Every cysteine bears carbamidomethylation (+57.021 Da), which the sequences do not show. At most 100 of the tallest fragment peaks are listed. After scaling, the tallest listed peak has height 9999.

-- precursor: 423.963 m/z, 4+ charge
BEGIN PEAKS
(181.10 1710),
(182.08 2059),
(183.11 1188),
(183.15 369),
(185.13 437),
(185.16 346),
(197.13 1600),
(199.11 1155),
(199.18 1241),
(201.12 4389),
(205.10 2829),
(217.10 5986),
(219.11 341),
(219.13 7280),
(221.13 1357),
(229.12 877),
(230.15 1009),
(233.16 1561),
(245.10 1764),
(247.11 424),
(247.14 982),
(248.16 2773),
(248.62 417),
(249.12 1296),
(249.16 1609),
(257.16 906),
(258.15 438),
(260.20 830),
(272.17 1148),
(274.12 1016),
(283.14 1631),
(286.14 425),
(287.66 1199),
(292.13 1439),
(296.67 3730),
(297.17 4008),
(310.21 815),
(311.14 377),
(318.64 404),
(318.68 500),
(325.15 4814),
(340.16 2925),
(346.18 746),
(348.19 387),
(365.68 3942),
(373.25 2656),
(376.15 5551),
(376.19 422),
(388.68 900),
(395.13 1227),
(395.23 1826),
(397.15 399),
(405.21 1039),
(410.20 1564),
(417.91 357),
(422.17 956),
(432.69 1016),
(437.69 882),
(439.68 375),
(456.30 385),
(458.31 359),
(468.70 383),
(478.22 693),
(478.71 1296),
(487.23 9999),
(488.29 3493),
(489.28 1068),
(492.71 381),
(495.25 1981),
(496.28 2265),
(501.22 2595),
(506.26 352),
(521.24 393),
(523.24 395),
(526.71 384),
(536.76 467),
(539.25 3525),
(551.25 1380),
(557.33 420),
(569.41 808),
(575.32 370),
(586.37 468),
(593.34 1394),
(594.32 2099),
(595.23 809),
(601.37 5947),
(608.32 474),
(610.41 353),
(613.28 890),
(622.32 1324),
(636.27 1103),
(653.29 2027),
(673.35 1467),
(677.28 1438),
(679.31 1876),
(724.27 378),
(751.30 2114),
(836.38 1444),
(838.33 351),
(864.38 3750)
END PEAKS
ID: VALAENDLHVPTFTK, carrying a calcium ion in place of two protons (+37.947 Da) at an undetermined site
Confidence in the match: 0.40
Assignments:
248.16  y2
395.23  y3
496.28  y4
593.34  y5
297.17  y5 2+
636.27  b6
751.30  b7
864.38  b8
501.22  b9 2+
230.15  y2-H2O
575.32  y5-H2O
492.71  b9-NH3 2+
836.38  a8

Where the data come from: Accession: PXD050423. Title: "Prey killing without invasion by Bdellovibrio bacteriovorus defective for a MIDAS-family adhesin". The sample: organism: Escherichia coli prey with Bdellovibrio bacteriovorus predator; strain: B. bacteriovorus HD100 Δbd0875 on E. coli S17-1; material: empty bdelloplasts enriched by Percoll gradient; genotype: predator deletion of bd0875 (MIDAS adhesin). Proteins were proteolysed with trypsin. Instrument = Q Exactive; fragmentation = HCD.